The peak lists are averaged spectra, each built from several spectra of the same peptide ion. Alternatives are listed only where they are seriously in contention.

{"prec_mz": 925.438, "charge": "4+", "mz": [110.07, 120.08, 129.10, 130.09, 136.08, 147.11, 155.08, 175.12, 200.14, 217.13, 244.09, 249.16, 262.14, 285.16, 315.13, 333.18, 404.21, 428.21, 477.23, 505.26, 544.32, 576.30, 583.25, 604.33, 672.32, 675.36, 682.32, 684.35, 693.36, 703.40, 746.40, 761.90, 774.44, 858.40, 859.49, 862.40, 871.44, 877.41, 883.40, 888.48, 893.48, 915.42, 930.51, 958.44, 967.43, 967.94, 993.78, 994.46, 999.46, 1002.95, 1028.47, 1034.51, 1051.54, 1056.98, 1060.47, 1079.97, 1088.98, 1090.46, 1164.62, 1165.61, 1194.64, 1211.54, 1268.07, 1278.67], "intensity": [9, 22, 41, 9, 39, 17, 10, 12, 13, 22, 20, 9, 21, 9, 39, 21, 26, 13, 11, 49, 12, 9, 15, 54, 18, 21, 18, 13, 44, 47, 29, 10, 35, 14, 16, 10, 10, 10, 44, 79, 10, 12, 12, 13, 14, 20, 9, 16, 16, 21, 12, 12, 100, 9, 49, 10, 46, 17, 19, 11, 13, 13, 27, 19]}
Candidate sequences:
* C(+39.99)DKPVVM(+15.99)VGAMRPSTSMSADGPFNLYNAVVTAADK | 0.70
* C(+39.99)DKPVVMVGAM(+15.99)RPSTSMSADGPFNLYNAVVTAADK | 0.25
Protein's organism: Escherichia coli
What each peak is, taking the likeliest candidate: 120.08 -> Imm-F, 129.10 -> y(1)-H2O, 130.09 -> y(1)-NH3, 136.08 -> Imm-Y, 147.11 -> y(1), 155.08 -> internal-GP, 244.09 -> internal-ADG, 262.14 -> y(2), 285.16 -> internal-NAV, 333.18 -> y(3), 404.21 -> y(4), 505.26 -> y(5), 583.25 -> b(5), 604.33 -> y(6), 672.32 -> b(12)^2, 682.32 -> b(6), 703.40 -> y(7), 761.90 -> y(14)^2, 774.44 -> y(8), 858.40 -> b(16)^2, 883.40 -> b(25)^3, 888.48 -> y(9), 958.44 -> b(18)-H2O^2, 967.43 -> b(18)^2, 967.94 -> b(18)^2 iso1, 1002.95 -> b(19)^2, 1034.51 -> y(10)-NH3, 1051.54 -> y(10), 1060.47 -> b(20)^2, 1079.97 -> b(21)-H2O^2, 1088.98 -> b(21)^2, 1164.62 -> y(11), 1165.61 -> y(11) iso1, 1268.07 -> b(24)^2, 1278.67 -> y(12)

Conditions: Sample species: Escherichia coli. Fragmentation method: HCD.